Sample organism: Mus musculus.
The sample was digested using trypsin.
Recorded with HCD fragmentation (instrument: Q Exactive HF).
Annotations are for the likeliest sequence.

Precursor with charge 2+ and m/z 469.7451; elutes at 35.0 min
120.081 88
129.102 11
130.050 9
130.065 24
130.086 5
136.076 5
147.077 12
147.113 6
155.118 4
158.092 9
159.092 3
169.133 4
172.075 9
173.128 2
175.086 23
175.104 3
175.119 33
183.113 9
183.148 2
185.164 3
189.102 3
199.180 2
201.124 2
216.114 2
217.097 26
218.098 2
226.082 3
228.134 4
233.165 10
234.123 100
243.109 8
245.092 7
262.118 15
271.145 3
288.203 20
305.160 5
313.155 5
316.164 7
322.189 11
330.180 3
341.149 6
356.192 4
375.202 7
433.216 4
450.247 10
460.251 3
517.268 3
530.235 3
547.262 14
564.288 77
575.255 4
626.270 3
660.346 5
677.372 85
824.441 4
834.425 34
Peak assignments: y1 (175.119), y2 (322.189), y3 (450.247), y4 (564.288), y5 (677.372), y6 (824.441), b2 (262.118), b3 (375.202), y1-NH3 (158.092), y2-NH3 (305.160), y3-NH3 (433.216), y4-NH3 (547.262), y5-NH3 (660.346), b2-NH3 (245.092), a2 (234.123), int. IN (228.134), int. NQ (243.109), int. INQ (356.192), imm F (120.081)
Sequence: NFINQFR
Conf.: firm, 99%
Alternative assignments: none
Modified residues: none | Calculated mass: 937.4770 Da | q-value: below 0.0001 | Cleavage: one end was not made by the enzyme